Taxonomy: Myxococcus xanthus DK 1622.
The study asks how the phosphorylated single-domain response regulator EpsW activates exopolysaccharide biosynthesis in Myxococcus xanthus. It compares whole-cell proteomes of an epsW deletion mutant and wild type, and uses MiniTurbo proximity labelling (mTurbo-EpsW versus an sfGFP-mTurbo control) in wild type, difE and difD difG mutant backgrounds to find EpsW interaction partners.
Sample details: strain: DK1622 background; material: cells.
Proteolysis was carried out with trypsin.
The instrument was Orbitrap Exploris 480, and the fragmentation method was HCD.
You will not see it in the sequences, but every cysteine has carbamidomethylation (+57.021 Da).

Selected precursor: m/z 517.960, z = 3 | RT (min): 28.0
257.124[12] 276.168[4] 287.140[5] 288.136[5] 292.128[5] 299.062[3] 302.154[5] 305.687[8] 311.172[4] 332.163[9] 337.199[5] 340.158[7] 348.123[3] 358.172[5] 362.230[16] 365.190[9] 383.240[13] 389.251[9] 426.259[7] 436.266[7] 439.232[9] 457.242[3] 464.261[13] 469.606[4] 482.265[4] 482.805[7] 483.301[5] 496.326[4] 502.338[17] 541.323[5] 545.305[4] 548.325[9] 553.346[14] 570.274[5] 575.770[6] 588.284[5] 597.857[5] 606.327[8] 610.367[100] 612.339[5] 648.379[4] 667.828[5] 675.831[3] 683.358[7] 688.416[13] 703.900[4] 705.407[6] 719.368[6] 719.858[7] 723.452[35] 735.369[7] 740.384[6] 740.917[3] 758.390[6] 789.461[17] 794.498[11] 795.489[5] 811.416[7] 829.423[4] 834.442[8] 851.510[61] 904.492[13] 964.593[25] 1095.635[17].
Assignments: y3 (383.24), y4 (496.33), y5 (553.35), y6 (610.37), y6^2+ (305.69), y7 (723.45), y7^2+ (362.23), y9 (851.51), y9^2+ (426.26), y10 (964.59), y10^2+ (482.81), y11 (1095.64), y11^2+ (548.33), y12^2+ (597.86), y13^2+ (648.38), y15^2+ (740.92), b3 (257.12), b4 (358.17), b5 (457.24), b6 (588.28), b8 (758.39), b9 (829.42), y14-17^2+ (703.90), b4-18 (340.16), b5-18 (439.23), b6-18 (570.27), b7-18 (683.36), b8-18 (740.38), b9-18 (811.42), int(MLG) (302.15), int(TVM) (332.16), int(GGLH) (365.19)
Putative peptide: AGQTVMLGALGGLHVK (confidence 99%)
Mods: none; Chemical formula: C68H118N20O19S; Calculated mass: 1550.8603 Da; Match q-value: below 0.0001; Observed mass: 1550.858 Da